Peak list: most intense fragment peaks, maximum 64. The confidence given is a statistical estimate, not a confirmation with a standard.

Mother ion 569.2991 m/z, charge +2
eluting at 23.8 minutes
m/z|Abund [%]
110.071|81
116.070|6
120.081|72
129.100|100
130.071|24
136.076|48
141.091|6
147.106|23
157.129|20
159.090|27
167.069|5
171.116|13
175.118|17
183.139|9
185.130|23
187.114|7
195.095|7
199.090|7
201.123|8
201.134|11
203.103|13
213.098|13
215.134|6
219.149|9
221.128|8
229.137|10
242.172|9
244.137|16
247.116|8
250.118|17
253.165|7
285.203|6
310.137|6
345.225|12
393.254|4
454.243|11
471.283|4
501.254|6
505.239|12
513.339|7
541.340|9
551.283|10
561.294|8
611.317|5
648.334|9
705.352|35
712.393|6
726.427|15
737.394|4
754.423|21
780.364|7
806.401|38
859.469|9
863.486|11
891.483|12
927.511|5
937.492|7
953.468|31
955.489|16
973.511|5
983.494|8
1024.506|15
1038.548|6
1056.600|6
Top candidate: IAFTGSTDIGR
How sure: 0.99
Monoisotopic mass: 1136.5826 Da
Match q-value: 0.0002
Neutral mass: 1136.584 Da
Order not fixed by the main ion series: T7-D8, I9-G10
Fragment matches: imm F (120.081); y1 (175.118); b2 (185.130); y3 (345.225); y5 (561.294); y6 (648.334); y7 (705.352); y8 (806.401); y9 (953.468); y10 (1024.506)

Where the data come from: Protein cleavage by trypsin.